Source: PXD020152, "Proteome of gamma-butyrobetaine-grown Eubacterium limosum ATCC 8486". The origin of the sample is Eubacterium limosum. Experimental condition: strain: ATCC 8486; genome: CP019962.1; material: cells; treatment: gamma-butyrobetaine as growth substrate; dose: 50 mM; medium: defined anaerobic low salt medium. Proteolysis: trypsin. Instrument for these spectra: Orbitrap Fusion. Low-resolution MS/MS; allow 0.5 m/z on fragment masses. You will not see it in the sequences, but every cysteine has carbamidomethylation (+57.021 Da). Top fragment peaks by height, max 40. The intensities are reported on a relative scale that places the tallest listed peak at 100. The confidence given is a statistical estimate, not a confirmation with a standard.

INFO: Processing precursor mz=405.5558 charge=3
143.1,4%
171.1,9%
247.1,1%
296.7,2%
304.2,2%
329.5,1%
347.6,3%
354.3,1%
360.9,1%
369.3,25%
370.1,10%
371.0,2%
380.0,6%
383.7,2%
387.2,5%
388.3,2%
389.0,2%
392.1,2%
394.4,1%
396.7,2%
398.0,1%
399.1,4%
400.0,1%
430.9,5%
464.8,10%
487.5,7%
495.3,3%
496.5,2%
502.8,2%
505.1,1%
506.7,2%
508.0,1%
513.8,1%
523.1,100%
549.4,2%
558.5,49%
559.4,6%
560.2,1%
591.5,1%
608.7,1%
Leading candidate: VAAIHDISGFGK [99%]
Mods: none; Formula: C55H87N15O16; Monoisotopic mass: 1213.6455 Da; Matched intensity: 62%; Order taken from the database: H5-I7, S8-K12
Annotation: 495.3 is y5, 430.9 is y8++, 487.5 is y9++, 523.1 is y10++, 558.5 is y11++, 171.1 is b2, 143.1 is a2